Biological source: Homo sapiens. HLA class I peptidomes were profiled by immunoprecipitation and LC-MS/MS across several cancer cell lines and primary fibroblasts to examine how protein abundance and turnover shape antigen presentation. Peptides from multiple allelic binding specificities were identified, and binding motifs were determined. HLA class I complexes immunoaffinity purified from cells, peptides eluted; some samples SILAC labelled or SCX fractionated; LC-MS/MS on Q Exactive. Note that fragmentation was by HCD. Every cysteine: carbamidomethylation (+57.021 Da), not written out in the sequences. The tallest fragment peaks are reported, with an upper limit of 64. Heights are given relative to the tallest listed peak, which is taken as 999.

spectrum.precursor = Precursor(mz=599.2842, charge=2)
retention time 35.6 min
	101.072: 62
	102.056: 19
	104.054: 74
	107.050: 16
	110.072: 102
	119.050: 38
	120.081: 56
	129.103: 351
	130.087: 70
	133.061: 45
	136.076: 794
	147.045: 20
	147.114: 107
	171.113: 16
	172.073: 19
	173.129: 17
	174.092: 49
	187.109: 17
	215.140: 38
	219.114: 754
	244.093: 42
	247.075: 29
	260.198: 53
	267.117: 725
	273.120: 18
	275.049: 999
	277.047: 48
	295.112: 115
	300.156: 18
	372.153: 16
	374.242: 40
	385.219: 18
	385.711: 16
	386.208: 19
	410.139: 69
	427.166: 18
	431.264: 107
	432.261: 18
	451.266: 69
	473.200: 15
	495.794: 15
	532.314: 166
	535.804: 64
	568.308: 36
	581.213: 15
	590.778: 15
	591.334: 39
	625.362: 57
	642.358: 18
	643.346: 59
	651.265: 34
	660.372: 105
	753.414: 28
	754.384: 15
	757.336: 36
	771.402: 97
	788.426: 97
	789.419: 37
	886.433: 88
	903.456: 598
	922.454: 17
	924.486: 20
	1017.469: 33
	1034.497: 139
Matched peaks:
y1+ +K 147.114
y2+ +L 260.198
y3+ +N 374.242
y4+ +G 431.264
y5+ +T 532.314
y6+ +Q 660.372
y7+ +Q 788.426
y8+ +D 903.456
y9+ +M 1034.497
b2+ +YM 295.112
b3+ +D 410.139
y1-H2O+ 129.103
y1-NH3+ 130.087
y6-H2O+ 642.358
y6-NH3+ 643.346
y7-NH3+ 771.402
y7-H2O++ 385.711
y7-NH3++ 386.208
y8-NH3+ 886.433
y9-NH3+ 1017.469
a2+ 267.117
prec-NH3++ 590.778
GN internal 172.073
DQ internal 244.093
MD internal 247.075
TGN internal 273.120
DQQ internal 372.153
DQQT internal 473.200
Q immonium 101.072
M immonium 104.054
Y immonium 136.076
Proposed sequence: YMDQQTGNLK (very strong)
Formula: C50H80N14O18S; Calculated monoisotopic mass: 1196.5496 Da; Cleavages seen: 9 of 9